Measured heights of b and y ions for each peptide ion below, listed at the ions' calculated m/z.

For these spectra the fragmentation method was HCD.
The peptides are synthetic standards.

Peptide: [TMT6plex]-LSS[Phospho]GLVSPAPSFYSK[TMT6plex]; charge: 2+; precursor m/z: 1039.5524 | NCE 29
-----
1481.820[240] [y12]
1424.799[30] [y11]
1311.715[260] [y10]
1212.646[840] [y9]
1125.614[1000] [y8]
1121.581[220] [b9]
1028.561[110] [y7]
957.524[950] [y6]
953.491[190] [b7]
866.459[700] [b6]
860.472[40] [y5]
773.440[140] [y4]
767.390[430] [b5]
626.371[290] [y3]
606.827[30] [y9++]
597.285[80] [b3]
463.308[390] [y2]
430.286[320] [b2]
376.276[560] [y1]
343.254[610] [b1]
-----

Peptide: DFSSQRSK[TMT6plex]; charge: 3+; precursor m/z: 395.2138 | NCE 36
-----
534.804[30] [y7++]
463.308[230] [y2]
461.269[1000] [y6++]
417.753[250] [y5++]
376.276[150] [y1]
374.237[70] [y4++]
310.208[40] [y3++]
263.103[40] [b2]
-----

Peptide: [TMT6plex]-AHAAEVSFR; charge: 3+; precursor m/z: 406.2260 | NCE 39
-----
779.405[40] [y7]
709.383[100] [b5]
708.367[150] [y6]
637.330[200] [y5]
580.340[60] [b4]
509.303[210] [b3]
508.288[300] [y4]
438.266[980] [b2]
409.219[340] [y3]
355.195[70] [b5++]
322.187[70] [y2]
301.207[610] [b1]
290.674[120] [b4++]
255.155[370] [b3++]
219.637[1000] [b2++]
175.119[410] [y1]
-----

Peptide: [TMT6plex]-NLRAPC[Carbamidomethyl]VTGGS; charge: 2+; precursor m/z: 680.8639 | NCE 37
-----
1198.656[25] [b9]
1141.635[62] [b8]
1040.587[161] [b7]
1017.515[161] [y10]
941.519[148] [b6]
904.431[99] [y9]
748.329[99] [y8]
684.435[185] [b4]
677.292[296] [y7]
628.343[1000] [b10++]
613.398[333] [b3]
599.832[839] [b9++]
571.321[926] [b8++]
520.797[667] [b7++]
471.263[926] [b6++]
420.209[62] [y5]
391.248[271] [b5++]
344.213[358] [b1]
321.140[358] [y4]
220.093[99] [y3]
163.071[296] [y2]
106.050[173] [y1]
-----

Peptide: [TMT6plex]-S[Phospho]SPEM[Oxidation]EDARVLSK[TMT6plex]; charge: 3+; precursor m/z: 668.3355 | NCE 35
-----
1101.401[10] [b7]
803.919[10] [y12++]
760.403[20] [y11++]
710.296[20] [b4]
675.460[90] [y4]
576.392[100] [y3]
573.838[10] [y8++]
509.316[60] [y7++]
484.201[20] [b2]
463.308[100] [y2]
451.803[1000] [y6++]
416.284[10] [y5++]
397.169[70] [b1]
376.276[60] [y1]
-----

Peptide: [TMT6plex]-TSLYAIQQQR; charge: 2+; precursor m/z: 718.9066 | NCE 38
-----
1134.636[40] [b8]
1106.595[210] [y9]
1019.563[100] [y8]
1006.577[140] [b7]
906.479[260] [y7]
878.518[340] [b6]
765.434[1000] [b5]
743.416[230] [y6]
694.397[680] [b4]
672.379[110] [y5]
559.295[130] [y4]
531.334[480] [b3]
431.236[100] [y3]
418.250[420] [b2]
331.218[360] [b1]
303.178[120] [y2]
175.119[610] [y1]
-----

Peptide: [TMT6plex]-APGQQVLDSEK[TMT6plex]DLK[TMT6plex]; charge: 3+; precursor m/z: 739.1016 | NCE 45
-----
1761.016[20] [y11]
1504.899[20] [y9]
1405.830[60] [y8]
1292.746[40] [y7]
1254.653[20] [b10]
1177.719[90] [y6]
1090.687[20] [y5]
1038.578[70] [b8]
961.645[50] [y4]
958.049[30] [y13++]
923.551[30] [b7]
863.972[30] [b12++]
810.467[80] [b6]
752.953[30] [y9++]
711.399[280] [b5]
703.419[30] [y8++]
646.877[40] [y7++]
604.387[200] [y3]
589.363[160] [y6++]
583.340[270] [b4]
489.360[780] [y2]
481.326[50] [y4++]
455.282[170] [b3]
398.260[50] [b2]
376.276[470] [y1]
301.207[1000] [b1]
-----

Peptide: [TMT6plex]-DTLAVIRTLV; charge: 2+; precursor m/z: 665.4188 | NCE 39
-----
985.640[551] [y9]
884.593[135] [y8]
842.518[225] [b6]
771.509[124] [y7]
729.434[978] [b5]
700.472[101] [y6]
630.366[1000] [b4]
606.879[157] [b9++]
601.403[79] [y5]
559.329[494] [b3]
550.337[101] [b8++]
499.813[337] [b7++]
488.319[112] [y4]
446.245[214] [b2]
345.197[573] [b1]
231.170[79] [y2]
118.086[34] [y1]
-----

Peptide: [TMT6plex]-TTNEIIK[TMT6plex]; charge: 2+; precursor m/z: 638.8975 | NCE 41
-----
901.519[160] [b6]
845.529[130] [y5]
788.435[570] [b5]
675.351[1000] [b4]
602.444[160] [y3]
546.308[110] [b3]
489.360[430] [y2]
432.266[100] [b2]
376.276[860] [y1]
331.218[100] [b1]
-----

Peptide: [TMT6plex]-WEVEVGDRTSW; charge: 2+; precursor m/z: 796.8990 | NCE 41
-----
1177.548[290] [y10]
1048.506[330] [y9]
1044.520[330] [b7]
949.437[140] [y8]
929.493[100] [b6]
872.472[240] [b5]
820.395[290] [y7]
773.403[1000] [b4]
721.326[140] [y6]
644.361[480] [b3]
600.814[120] [b8++]
549.278[520] [y4]
545.292[930] [b2]
416.250[330] [b1]
292.129[150] [y2]
205.097[220] [y1]
-----

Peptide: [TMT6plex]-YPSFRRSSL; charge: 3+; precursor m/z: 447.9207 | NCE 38
-----
949.521[20] [y8]
724.387[20] [b4]
577.318[180] [b3]
562.314[20] [b7++]
518.798[20] [b6++]
490.286[20] [b2]
475.264[160] [y8++]
462.267[70] [y4]
440.748[40] [b5++]
426.738[10] [y7++]
393.234[1000] [b1]
383.222[30] [y6++]
219.134[50] [y2]
132.102[110] [y1]
-----